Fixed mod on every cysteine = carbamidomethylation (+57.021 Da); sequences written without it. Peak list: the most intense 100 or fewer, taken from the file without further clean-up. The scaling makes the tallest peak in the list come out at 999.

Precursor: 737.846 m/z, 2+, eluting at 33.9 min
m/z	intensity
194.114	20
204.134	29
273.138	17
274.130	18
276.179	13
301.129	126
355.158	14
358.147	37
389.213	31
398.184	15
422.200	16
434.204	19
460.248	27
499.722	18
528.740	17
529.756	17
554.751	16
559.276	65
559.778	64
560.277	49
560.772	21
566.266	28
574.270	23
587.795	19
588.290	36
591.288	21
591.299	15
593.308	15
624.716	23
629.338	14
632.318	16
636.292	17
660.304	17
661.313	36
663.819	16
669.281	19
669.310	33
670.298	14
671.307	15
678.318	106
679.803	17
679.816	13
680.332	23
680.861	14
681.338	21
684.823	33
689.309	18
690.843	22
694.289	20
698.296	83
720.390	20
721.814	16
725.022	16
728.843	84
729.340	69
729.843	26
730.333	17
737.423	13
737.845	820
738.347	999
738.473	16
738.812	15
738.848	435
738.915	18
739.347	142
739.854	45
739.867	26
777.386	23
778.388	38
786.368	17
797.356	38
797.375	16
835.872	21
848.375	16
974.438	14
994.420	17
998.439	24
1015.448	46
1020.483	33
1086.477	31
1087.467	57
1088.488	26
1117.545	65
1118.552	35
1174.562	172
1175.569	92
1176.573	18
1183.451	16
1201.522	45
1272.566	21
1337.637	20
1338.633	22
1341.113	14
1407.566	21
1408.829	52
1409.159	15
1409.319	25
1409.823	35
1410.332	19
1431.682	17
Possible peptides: {"HYGPGWVSMANAGK": "99%"}
Modified residues: none | Elemental formula: C66H95N19O18S | Theoretical neutral mass: 1473.6823 Da | Explained intensity: 74% | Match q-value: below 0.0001 | Source protein: Peptidyl-prolyl cis-trans isomerase B (PPIB, P23284) | Order taken from the database: G5-W6, N11-A12, G13-K14
Interpreted peaks: 204.134 -> y2 | 273.138 -> a2 | 301.129 -> b2 | 358.147 -> b3 | 389.213 -> y4 | 398.184 -> internal-GPGW | 460.248 -> y5 | 559.276 -> y11 2+ | 559.778 -> y11 2+ M+1 | 560.277 -> y11 2+ M+2 | 574.270 -> y6-NH3 | 587.795 -> y12 2+ | 591.288 -> y6 | 636.292 -> b12 2+ | 660.304 -> y7-H2O | 669.310 -> y13 2+ | 678.318 -> y7 | 698.296 -> b6 | 728.843 -> p-H2O 2+ | 729.340 -> p-H2O 2+ M+1 | 729.843 -> p-H2O 2+ M+2 | 737.845 -> p 2+ | 738.347 -> p 2+ M+1 | 738.848 -> p 2+ M+2 | 739.347 -> p 2+ M+3 | 777.386 -> y8 | 797.375 -> b7 | 1015.448 -> b9 | 1020.483 -> y10 | 1086.477 -> b10 | 1117.545 -> y11 | 1118.552 -> y11 M+1 | 1174.562 -> y12 | 1175.569 -> y12 M+1 | 1176.573 -> y12 M+2 | 1337.637 -> y13 | 1338.633 -> y13 M+1

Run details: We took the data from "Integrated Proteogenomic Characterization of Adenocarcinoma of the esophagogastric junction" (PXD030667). Sample organism: Homo sapiens. Proteins were subjected to digestion with trypsin. Instrument = autoflex.